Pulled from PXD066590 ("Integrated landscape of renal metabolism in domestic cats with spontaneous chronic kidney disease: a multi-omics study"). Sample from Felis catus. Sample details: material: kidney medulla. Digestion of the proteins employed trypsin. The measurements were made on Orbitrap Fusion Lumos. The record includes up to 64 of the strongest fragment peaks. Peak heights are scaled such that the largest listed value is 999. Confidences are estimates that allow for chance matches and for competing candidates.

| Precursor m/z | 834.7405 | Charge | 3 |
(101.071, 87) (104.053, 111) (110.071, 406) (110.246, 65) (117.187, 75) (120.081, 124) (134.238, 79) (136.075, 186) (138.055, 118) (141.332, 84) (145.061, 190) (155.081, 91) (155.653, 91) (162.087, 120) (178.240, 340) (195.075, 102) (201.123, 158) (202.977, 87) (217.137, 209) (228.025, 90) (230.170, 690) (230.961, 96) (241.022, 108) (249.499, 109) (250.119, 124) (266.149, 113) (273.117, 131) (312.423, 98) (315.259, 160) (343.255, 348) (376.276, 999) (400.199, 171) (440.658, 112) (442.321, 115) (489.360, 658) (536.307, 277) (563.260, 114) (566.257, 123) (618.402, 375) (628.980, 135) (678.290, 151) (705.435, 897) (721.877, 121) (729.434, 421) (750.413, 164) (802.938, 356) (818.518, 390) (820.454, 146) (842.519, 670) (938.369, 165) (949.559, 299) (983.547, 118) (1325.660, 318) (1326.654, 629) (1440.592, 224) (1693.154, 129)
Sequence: VYHYDMETESGQLMLSELK(+229.16) (0.99)
Mods: a TMT 6/10/11-plex tag on K19; Elemental formula: C107[13C]4H173N24[15N]O36S2; Precursor mass error: -1.0 ppm; Explained intensity: 44%; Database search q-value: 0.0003; Protein match: CN hydrolase domain-containing protein (VNN1, A0ABI7XBF9); Species: Felis catus; Neutral mass: 2501.200 Da
Peak labels: 101.071 = imm Q; 104.053 = imm M; 110.071 = imm H; 136.075 = imm Y; 230.170 = tag ion; 376.276 = y1; 400.199 = b3; 489.360 = y2; 563.260 = b4; 618.402 = y3; 678.290 = b5; 705.435 = y4; 818.518 = y5; 938.369 = b7; 949.559 = y6